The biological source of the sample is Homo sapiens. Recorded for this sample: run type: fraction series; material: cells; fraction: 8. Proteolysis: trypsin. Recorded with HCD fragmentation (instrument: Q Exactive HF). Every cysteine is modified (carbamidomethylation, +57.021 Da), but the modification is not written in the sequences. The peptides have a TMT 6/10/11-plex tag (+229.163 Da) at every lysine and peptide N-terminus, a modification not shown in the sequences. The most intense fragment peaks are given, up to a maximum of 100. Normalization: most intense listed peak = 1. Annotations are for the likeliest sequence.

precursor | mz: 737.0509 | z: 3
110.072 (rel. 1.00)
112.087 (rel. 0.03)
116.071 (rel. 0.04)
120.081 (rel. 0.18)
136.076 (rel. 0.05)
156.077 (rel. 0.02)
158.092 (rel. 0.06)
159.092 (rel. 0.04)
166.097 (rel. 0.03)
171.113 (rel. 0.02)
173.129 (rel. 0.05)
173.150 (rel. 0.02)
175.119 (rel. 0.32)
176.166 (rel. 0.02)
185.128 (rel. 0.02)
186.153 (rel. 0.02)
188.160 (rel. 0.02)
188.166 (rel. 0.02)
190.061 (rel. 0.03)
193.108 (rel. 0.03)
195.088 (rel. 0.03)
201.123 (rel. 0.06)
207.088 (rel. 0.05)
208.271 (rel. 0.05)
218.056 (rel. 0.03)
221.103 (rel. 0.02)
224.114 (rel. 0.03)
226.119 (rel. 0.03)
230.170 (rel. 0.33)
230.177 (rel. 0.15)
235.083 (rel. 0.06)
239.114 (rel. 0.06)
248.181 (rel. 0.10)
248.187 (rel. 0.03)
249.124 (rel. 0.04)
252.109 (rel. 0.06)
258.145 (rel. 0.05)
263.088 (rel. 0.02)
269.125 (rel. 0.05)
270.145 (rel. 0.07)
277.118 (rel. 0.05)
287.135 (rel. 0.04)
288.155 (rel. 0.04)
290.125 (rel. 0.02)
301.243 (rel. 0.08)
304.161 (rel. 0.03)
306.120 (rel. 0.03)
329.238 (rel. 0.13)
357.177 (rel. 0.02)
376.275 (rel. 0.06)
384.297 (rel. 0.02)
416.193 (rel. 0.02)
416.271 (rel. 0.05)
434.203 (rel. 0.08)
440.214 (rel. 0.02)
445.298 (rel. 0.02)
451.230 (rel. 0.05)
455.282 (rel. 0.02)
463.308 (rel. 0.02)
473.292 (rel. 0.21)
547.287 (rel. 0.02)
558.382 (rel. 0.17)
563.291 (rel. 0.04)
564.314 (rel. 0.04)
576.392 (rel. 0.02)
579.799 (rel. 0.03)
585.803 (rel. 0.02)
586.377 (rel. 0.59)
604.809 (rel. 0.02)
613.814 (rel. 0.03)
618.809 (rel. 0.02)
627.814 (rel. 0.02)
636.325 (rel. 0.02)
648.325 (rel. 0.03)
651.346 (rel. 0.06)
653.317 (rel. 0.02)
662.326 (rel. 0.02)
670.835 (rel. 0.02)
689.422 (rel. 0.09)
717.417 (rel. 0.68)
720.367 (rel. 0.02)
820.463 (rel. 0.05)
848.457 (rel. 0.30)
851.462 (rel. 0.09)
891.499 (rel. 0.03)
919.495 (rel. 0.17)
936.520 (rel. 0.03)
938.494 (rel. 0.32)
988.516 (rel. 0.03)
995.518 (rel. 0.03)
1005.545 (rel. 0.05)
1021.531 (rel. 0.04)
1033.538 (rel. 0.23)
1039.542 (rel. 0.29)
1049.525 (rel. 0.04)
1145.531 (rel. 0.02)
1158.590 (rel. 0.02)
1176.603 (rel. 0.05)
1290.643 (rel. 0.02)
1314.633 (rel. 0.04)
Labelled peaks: y1 (175.119), y2 (304.161), y3 (451.230), y3++ (226.119), y4 (564.314), y5 (651.346), y7 (851.462), y8 (938.494), y9 (1039.542), y10 (1176.603), y11 (1290.643), b1 (329.238), b2 (416.271), b3 (473.292), b4 (586.377), b5 (717.417), b6 (848.457), b7 (919.495), b8 (1033.538), b9++ (585.803), b10++ (636.325), y1-NH3 (158.092), y2-NH3 (287.135), y3-NH3 (434.203), y4-NH3 (547.287), y6-H2O (720.367), y9-H2O (1021.531), y10-H2O (1158.590), y10-H2O++ (579.799), b3-H2O (455.282), b10-NH3++ (627.814), b11-H2O++ (670.835), a1 (301.243), a3 (445.298), a4 (558.382), a5 (689.422), a6 (820.463), a7 (891.499), a8 (1005.545), internal GL (171.113), internal SI-CO (173.129), internal SI (201.123), internal HT-H2O (221.103), internal NH-CO (224.114), internal HT (239.114), internal FE-CO (249.124), internal NH (252.109), internal SGL (258.145), internal MM (263.088), internal SIS-H2O (270.145), internal FE (277.118), internal SIS (288.155), imm. H (110.072), imm. R-NH3 (112.087), imm. F (120.081), tag ion (230.170)
Best candidate: VSGLMMANHTSISSLFER 99%
Modified residues: only the fixed ones
Formula: C92[13C]4H158N25[15N]O29S2
Calculated mass: 2208.1234 Da
Intensity explained: 82%
Bonds covered: 16 of 17
Source protein: Tubulin gamma-1 chain (TUBG1, P23258)
Precursor neutral mass: 2208.131 Da